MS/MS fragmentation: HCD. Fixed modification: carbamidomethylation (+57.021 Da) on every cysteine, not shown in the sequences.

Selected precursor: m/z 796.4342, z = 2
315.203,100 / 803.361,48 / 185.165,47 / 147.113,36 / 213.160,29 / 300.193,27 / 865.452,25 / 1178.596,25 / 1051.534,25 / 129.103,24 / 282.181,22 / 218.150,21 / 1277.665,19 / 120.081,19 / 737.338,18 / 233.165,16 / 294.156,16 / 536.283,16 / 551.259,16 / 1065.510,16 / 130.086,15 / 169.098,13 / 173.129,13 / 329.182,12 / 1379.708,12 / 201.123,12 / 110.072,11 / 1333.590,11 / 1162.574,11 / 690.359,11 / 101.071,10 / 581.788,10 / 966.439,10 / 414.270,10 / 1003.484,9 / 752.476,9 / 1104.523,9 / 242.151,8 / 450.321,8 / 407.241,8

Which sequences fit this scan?
LVSLQWGHQEVPAK [99%]

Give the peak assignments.
147.113 y1, 218.150 y2, 315.203 y3, 414.270 y4, 865.452 y8, 1051.534 y9, 1379.708 y12, 690.359 y12 2+, 213.160 b2, 300.193 b3, 1178.596 b10, 1277.665 b11, 129.103 y1-H2O, 130.086 y1-NH3, 201.123 y2-NH3, 1162.574 y10-NH3, 581.788 y10-NH3 2+, 282.181 b3-H2O, 185.165 a2, 169.098 int(PA), 242.151 int(LQ), 329.182 int(SLQ), 101.071 immonium Q, 110.072 immonium H
Likely co-fragmented peptide: FLNDTSLPHSCFR/2 at m/z 797.38, with 803.361 y6, 1003.484 y8, 1104.523 y9, 1333.590 y11